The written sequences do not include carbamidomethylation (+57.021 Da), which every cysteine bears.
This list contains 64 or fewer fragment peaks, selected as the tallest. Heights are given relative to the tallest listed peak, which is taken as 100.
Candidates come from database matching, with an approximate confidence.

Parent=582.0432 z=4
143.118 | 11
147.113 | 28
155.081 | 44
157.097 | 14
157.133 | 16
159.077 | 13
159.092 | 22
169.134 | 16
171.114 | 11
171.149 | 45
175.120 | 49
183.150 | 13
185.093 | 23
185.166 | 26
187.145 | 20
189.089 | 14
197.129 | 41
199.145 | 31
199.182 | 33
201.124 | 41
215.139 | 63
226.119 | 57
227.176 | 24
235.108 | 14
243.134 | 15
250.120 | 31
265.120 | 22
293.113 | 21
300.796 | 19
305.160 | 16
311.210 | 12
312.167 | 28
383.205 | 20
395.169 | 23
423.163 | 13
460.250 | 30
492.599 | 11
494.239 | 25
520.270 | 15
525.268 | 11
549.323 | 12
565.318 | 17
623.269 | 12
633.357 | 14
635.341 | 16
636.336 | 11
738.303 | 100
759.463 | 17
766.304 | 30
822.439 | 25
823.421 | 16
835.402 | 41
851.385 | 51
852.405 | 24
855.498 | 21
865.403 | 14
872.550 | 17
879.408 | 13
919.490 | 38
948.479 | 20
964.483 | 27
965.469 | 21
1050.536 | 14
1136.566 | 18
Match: unassigned

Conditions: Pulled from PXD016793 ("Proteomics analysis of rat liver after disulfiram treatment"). Taxonomy: Rattus norvegicus. Sample details: strain: Sprague-Dawley; material: liver; treatment: disulfiram; dose: 100 mg/kg body weight; medium: standard diet; time: 12 weeks. Protein digestion was performed with trypsin. The spectra come from Q Exactive, and fragmentation was by HCD.